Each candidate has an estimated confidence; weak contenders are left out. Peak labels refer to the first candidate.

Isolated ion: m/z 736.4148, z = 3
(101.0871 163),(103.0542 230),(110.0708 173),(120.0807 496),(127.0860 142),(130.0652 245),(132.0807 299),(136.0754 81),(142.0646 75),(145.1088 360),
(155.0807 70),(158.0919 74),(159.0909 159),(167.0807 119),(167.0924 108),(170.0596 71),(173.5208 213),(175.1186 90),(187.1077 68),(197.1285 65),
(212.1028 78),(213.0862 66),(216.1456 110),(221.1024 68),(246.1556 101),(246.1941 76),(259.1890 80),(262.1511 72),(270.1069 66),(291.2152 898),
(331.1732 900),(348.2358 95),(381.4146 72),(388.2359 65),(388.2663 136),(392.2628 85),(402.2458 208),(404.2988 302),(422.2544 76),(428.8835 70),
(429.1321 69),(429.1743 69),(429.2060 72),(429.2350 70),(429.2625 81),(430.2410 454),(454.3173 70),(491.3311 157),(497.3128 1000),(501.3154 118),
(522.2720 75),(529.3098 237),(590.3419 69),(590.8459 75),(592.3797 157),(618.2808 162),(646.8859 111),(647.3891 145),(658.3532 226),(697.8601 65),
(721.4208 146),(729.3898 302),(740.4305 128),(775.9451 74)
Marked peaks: y1 at 291.2152, y2 at 404.2988, y3 at 491.3311, y4 at 592.3797, y5 at 721.4208, y6^2 at 497.3128, y8^2 at 590.3419, y9^2 at 646.8859, b1 at 216.1456, b2 at 331.1732, b3 at 430.2410, b4 at 529.3098, b5 at 658.3532, b6 at 729.3898, a3 at 402.2458, a4 at 501.3154, imm(W) at 159.0909, tag ion at 145.1088, y8^2+i at 590.8459, y9^2+i at 647.3891
Match: (+144.10)-ADVVEAWIADK(+144.10)ETSLK(+144.10)
Match probability: 99%
Modifications: an iTRAQ 4-plex tag on the N-terminus, an iTRAQ 4-plex tag on K11 and an iTRAQ 4-plex tag on K16
Formula: C91[13C]9H163N22[15N]3O30
Precursor error: +0.7 ppm
Backbone bonds with an ion: 14 of 15
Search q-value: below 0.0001
Protein match: Spectrin alpha chain, erythrocytic 1 (SPTA1, P02549)
Position in protein: 1937-1952
Protein's organism: Homo sapiens
Stretches of unproven order: A9-D10

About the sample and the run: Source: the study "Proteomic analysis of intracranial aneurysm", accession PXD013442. Taxonomy: Homo sapiens. Sample conditions: material: brain vessel tissue; groups in itraq mix: control and three intracranial aneurysm subgroups (pooled). Protease used: trypsin. Fragment spectra were generated by HCD and measured on LTQ Orbitrap.